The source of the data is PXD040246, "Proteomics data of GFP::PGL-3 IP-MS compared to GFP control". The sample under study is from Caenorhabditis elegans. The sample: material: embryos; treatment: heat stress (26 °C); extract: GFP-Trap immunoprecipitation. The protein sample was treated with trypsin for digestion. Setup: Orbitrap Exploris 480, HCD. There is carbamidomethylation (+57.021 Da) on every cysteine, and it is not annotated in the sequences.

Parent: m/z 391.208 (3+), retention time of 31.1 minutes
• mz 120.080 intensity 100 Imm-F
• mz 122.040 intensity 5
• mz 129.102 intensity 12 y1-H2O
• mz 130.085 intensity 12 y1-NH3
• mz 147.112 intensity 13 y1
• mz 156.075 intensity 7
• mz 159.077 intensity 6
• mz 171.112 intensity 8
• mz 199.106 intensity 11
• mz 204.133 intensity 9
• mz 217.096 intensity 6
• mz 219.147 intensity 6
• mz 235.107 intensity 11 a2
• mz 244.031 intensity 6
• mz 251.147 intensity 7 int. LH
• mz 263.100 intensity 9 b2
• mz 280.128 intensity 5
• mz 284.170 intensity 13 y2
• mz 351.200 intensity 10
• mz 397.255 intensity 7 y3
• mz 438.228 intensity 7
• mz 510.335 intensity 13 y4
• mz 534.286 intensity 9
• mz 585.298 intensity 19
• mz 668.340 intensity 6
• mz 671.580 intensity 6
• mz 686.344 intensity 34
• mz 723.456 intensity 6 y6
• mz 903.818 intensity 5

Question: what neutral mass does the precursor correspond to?
Neutral mass: 1170.602 Da; formula: (m/z − 1.00728) × 3.

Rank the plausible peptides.
FDGENVLLHK
Chance of being right: 99%

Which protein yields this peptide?
DNA ligase IV (lig-4, Q95YE6), residues 260 to 269.

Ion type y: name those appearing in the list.
y1, y2, y3, y4 and y6.